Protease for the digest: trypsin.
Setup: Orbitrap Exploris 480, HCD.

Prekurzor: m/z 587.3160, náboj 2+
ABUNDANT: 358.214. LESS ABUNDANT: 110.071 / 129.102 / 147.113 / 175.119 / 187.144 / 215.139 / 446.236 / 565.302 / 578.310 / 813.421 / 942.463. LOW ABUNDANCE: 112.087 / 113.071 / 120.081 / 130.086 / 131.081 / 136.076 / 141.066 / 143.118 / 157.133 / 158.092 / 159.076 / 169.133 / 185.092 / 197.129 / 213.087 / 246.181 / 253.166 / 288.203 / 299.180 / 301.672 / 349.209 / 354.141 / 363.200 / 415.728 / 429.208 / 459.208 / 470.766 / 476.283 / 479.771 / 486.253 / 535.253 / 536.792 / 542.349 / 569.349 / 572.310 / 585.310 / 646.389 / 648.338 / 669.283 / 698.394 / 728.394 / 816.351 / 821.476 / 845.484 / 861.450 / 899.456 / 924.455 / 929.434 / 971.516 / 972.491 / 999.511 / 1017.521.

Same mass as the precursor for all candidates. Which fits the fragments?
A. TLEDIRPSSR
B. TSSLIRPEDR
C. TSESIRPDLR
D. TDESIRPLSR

(A)
Matched b and y ion counts: 10 for A, 3 for B, 4 for C and 3 for D.

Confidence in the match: 99%
Assigned peaks: y1 at 175.119, y4 at 446.236, y5^2+ at 301.672, y6^2+ at 358.214, y7^2+ at 415.728, y9^2+ at 536.792, b2 at 215.139, b4 at 459.208, b6 at 728.394, b9 at 999.511, y1-NH3 at 158.092, y4-NH3 at 429.208, y5-NH3 at 585.310, y6-NH3 at 698.394, y6-H2O^2+ at 349.209, y7-NH3 at 813.421, y8-NH3 at 942.463, b2-H2O at 197.129, a2 at 187.144, a9 at 971.516, precursor-H2O^2+ at 578.310, internal PS at 185.092, imm R-NH3 at 112.087